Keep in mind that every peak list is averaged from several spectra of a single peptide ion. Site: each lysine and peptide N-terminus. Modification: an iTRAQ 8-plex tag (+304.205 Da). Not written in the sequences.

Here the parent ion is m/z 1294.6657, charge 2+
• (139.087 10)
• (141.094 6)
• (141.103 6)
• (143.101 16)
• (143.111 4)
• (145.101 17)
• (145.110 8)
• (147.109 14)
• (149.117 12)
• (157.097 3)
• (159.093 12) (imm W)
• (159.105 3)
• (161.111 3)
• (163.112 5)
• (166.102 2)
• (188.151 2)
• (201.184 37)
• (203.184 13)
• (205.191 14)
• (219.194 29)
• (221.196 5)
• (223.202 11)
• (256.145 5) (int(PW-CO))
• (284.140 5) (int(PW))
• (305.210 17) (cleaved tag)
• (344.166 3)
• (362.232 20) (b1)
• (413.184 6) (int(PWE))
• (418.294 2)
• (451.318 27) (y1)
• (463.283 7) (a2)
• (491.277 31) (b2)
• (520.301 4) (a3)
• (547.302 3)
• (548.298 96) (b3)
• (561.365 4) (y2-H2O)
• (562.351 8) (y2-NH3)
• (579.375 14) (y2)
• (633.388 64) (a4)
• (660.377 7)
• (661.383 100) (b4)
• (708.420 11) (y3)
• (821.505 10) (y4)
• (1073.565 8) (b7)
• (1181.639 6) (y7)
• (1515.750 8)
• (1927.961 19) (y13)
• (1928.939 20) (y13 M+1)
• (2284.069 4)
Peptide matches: {"GEGIPWEGNYSSWLEQK": 0.99}
Formula: C104[13C]14H174N28[15N]2O35
Monoisotopic mass: 2587.3168 Da
Share of listed intensity explained: 67%
Backbone bonds with an ion: 10 of 16
Source protein: Energy-dependent translational throttle protein EttA (ettA, P0A9W3)
Location: 235-251
Protein's organism: Escherichia coli
Residues whose order the peaks leave open: P5-E7, G8-Y10, S11-W13

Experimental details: Organism(s): Escherichia coli. Fragment ions were generated by HCD.